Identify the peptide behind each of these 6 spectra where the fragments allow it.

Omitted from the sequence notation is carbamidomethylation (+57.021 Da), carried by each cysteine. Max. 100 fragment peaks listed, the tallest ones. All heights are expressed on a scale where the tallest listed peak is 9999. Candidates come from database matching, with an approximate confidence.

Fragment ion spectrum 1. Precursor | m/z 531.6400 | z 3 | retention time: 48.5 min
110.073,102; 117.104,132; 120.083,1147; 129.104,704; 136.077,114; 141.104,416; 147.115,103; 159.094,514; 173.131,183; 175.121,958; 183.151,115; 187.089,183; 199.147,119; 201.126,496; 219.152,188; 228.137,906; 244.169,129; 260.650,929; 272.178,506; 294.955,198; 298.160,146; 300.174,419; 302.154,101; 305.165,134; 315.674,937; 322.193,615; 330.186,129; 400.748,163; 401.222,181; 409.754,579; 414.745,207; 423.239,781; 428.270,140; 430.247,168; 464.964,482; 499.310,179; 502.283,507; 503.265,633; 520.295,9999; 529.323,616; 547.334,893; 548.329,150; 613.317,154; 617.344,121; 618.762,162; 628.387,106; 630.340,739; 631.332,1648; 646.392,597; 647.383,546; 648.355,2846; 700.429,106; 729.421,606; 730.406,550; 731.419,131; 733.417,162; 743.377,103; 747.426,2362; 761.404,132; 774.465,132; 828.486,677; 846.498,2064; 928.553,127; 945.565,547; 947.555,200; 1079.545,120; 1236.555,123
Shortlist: {"LWKAFTVVQPTFR": 0.99}
Calculated mass: 1591.8875 Da
Precursor mass error: +6.7 ppm
Cleavages seen: 10 of 12
Residues whose order the peaks leave open: L1-W2, F5-T6
Fragment assignments:
- F immonium, 120.08
- W immonium, 159.09
- int(TV-CO), 173.13
- y1, 175.12
- int(VV), 199.15
- int(TV), 201.13
- int(VQ), 228.14
- y4++, 260.65
- a2, 272.18
- b2, 300.17
- y2-NH3, 305.17
- y5-H2O++, 315.67
- y2, 322.19
- b7-H2O++, 414.75
- y3, 423.24
- b3, 428.27
- b4, 499.31
- y4-H2O, 502.28
- y4-NH3, 503.27
- y4, 520.30
- y5-H2O, 630.34
- y5-NH3, 631.33
- y11++, 647.38
- y5, 648.36
- b6-H2O, 729.42
- b6-NH3, 730.41
- y12-H2O++, 731.42
- b6, 747.43
- b7-H2O, 828.49
- b7, 846.50
- b8, 945.57

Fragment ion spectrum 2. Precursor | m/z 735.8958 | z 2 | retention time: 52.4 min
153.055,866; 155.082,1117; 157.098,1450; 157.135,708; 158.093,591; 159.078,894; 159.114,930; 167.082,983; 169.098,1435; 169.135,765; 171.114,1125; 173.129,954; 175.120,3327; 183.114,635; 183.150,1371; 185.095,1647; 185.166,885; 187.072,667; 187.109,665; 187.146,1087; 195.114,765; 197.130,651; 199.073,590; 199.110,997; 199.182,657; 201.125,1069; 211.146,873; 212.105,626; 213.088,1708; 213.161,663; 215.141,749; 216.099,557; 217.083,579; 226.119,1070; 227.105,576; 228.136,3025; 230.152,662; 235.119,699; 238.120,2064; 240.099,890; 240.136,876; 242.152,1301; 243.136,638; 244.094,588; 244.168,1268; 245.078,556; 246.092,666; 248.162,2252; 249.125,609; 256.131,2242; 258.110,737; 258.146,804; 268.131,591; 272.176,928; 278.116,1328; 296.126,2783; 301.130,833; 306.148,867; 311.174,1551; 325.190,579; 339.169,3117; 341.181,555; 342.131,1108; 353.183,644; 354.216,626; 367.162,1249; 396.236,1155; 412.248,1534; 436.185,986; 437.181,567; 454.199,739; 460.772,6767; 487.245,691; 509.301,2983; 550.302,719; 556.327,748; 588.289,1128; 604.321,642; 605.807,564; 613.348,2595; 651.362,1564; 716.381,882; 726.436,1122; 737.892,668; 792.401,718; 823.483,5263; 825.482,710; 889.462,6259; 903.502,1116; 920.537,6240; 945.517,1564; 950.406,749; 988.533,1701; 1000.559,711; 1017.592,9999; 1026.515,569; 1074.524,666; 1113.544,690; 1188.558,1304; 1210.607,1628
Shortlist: {"[-17.0265]-QSPASPPPLGGGAPVR": 0.99}
Calculated mass: 1469.7627 Da
Precursor mass error: +9.8 ppm
Cleavages seen: 10 of 15
Residues whose order the peaks leave open: Q1-S2, G11-V15
Fragment assignments:
- y1-NH3, 158.09
- y1, 175.12
- b2, 199.07
- int(GAP), 226.12
- int(LGG), 228.14
- int(SPA-H2O), 238.12
- int(SPA), 256.13
- a3, 268.13
- b3-H2O, 278.12
- b3, 296.13
- int(PLGG), 325.19
- a4, 339.17
- int(PASP), 353.18
- y3-NH3, 354.22
- b4, 367.16
- y9++, 412.25
- b5-H2O, 436.19
- b5, 454.20
- y10++, 460.77
- y11++, 509.30
- y6, 556.33
- y7, 613.35
- y8, 726.44
- y9, 823.48
- y10-NH3, 903.50
- y10, 920.54
- y11-NH3, 1000.56
- y11, 1017.59

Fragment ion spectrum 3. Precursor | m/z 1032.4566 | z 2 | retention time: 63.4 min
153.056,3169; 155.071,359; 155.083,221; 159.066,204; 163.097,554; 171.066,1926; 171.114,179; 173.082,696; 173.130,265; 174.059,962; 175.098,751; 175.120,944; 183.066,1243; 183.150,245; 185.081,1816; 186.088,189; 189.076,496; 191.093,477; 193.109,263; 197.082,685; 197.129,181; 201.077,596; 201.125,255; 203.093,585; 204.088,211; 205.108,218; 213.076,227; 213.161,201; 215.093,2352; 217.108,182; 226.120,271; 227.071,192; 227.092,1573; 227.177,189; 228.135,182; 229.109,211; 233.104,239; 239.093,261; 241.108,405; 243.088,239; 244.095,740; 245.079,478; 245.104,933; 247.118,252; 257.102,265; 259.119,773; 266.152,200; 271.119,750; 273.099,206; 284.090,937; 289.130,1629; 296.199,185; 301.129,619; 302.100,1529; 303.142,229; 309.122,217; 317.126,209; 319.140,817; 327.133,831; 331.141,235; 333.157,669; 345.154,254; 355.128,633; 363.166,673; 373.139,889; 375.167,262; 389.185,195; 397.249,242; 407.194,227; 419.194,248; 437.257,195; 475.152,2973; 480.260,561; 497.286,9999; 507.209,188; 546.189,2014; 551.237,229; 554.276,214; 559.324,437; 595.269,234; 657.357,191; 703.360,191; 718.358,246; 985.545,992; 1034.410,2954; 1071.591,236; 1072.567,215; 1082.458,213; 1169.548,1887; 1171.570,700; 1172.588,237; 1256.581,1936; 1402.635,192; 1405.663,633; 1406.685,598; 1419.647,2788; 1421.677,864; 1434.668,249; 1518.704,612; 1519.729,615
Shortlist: {"[+43.0058]-MENGAVYSPTTEEDPGPAR": 0.90}
Calculated mass: 2062.8902 Da
Precursor mass error: +4.1 ppm
Cleavages seen: 6 of 18
Residues whose order the peaks leave open: M1-A5, P9-D14, P15-A18
Fragment assignments:
- y1, 175.12
- int(GPA), 226.12
- int(GAV), 228.14
- y5-NH3, 480.26
- y5, 497.29
- y11, 1169.55
- y12, 1256.58
- y13-NH3, 1402.64
- y13, 1419.65
- y14, 1518.70

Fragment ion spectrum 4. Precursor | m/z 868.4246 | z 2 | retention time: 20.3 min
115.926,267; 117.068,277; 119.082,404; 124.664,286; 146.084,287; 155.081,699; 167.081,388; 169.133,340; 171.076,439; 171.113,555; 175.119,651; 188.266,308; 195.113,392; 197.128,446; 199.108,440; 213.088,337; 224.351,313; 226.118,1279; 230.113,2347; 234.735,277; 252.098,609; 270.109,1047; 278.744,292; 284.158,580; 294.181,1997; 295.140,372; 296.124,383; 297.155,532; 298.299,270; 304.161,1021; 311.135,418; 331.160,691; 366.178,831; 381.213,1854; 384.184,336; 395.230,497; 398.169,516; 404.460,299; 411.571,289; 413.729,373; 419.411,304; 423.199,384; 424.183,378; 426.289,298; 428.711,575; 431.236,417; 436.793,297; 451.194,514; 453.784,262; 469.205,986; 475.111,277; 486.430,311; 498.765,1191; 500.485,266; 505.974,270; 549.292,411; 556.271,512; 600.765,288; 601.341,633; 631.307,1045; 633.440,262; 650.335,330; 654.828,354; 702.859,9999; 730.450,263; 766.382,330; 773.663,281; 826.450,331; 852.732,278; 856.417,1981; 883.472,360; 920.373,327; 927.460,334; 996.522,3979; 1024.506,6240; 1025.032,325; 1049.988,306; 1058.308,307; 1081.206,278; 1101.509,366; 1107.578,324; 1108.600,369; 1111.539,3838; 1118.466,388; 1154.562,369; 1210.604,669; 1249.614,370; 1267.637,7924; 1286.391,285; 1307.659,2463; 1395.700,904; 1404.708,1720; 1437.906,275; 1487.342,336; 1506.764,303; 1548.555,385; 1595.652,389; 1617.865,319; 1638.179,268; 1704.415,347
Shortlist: {"TQTPPVSPAPQPTEER via the M+1 peak": 0.90}
Calculated mass: 1733.8584 Da
Cleavages seen: 11 of 15
Residues whose order the peaks leave open: T1-Q2, P10-Q11, P12-E14
Fragment assignments:
- int(PV-CO), 169.13
- int(TP-CO), 171.11
- y1, 175.12
- int(PP), 195.11
- int(PV), 197.13
- int(TP), 199.11
- b2-NH3, 213.09
- int(PQ), 226.12
- b2, 230.11
- int(PVS), 284.16
- int(PPV), 294.18
- int(APQ), 297.16
- y2, 304.16
- b3, 331.16
- int(PPVS), 381.21
- int(TPPV), 395.23
- y10++, 556.27
- y5, 631.31
- y13++, 702.86
- y7, 856.42
- y8, 927.46
- y9, 1024.51
- y10, 1111.54
- y11, 1210.60
- y12, 1307.66
- y13, 1404.71

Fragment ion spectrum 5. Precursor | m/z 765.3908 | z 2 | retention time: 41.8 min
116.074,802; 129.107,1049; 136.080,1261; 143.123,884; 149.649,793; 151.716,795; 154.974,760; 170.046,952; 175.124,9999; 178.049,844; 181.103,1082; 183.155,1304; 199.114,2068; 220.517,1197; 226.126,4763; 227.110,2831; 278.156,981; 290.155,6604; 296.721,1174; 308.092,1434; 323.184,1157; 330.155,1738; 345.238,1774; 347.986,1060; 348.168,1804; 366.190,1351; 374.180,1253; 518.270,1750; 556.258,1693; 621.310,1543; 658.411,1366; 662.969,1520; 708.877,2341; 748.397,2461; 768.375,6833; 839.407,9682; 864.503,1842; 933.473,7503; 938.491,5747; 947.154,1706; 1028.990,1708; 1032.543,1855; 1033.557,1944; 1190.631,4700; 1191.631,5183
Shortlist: {"IPQGTVGQVMLDDR via the M+1 peak": 0.40, "IPQGTVGQ[+0.9840]VMLDDR": 0.10, "IPQ[+0.9840]GTVGQVMLDDR": 0.05}
Fragment assignments for the leading candidate: no assignments

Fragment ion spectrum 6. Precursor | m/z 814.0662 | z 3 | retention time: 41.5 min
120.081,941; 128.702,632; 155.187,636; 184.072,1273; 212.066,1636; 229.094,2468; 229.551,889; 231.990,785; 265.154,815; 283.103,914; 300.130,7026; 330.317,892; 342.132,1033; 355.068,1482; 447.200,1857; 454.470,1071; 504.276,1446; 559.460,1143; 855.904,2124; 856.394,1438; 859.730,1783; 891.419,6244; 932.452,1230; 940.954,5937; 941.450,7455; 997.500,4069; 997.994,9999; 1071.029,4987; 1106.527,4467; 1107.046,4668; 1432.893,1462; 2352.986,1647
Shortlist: {"NNAFIVASFENKDENKDEISR": 0.90}
Calculated mass: 2439.1666 Da
Precursor mass error: +4.2 ppm
Cleavages seen: 7 of 20
Residues whose order the peaks leave open: S8-D17, E18-R21
Fragment assignments:
- F immonium, 120.08
- b2-NH3, 212.07
- b2, 229.09
- b3-NH3, 283.10
- b3, 300.13
- b4, 447.20
- y4, 504.28
- y14++, 855.90
- y15++, 891.42
- y16++, 940.95
- y16++ isotope, 941.45
- y17++, 997.50
- y18++, 1071.03

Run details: Species: Homo sapiens. The digest was prepared with trypsin. The fragments were produced by HCD.